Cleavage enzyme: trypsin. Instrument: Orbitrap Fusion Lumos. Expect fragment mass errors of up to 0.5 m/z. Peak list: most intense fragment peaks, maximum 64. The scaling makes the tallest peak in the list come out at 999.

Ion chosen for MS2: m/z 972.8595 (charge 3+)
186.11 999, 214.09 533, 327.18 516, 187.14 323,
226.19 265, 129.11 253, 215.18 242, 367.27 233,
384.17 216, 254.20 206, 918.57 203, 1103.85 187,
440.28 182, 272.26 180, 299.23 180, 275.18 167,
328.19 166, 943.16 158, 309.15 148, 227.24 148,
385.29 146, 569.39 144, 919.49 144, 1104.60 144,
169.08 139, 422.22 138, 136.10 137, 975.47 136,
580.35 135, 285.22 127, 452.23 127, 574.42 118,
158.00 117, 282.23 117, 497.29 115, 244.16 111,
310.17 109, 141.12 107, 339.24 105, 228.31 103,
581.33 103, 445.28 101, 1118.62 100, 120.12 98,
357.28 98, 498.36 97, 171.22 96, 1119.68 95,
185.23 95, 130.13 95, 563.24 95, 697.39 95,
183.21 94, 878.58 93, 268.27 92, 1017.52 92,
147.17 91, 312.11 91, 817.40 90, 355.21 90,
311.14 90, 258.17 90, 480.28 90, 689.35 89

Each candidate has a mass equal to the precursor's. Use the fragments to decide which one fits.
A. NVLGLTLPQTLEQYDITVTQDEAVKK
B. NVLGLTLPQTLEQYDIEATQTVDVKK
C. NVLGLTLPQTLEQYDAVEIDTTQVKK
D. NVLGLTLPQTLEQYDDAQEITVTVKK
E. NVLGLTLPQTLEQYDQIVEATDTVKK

Chosen: A (NVLGLTLPQTLEQYDITVTQDEAVKK). The number of matched b and y ions is 15 for A, 12 for B, 9 for C, 9 for D and 8 for E.

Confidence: 0.99
Matched peaks: y1 = 147.17, y2 = 275.18, y4 = 445.28, y5 = 574.42, y6 = 689.35, y7 = 817.40, y9 = 1017.52, y10 = 1118.62, y19++ = 1103.85, b2 = 214.09, b3 = 327.18, b4 = 384.17, b5 = 497.29, y1-H2O = 129.11, y2-NH3 = 258.17, y3-NH3 = 357.28, b3-H2O = 309.15, b5-NH3 = 480.28, b6-H2O = 580.35, a2 = 186.11, a3 = 299.23, y8 or b9-H2O = 918.57, imm. Y = 136.10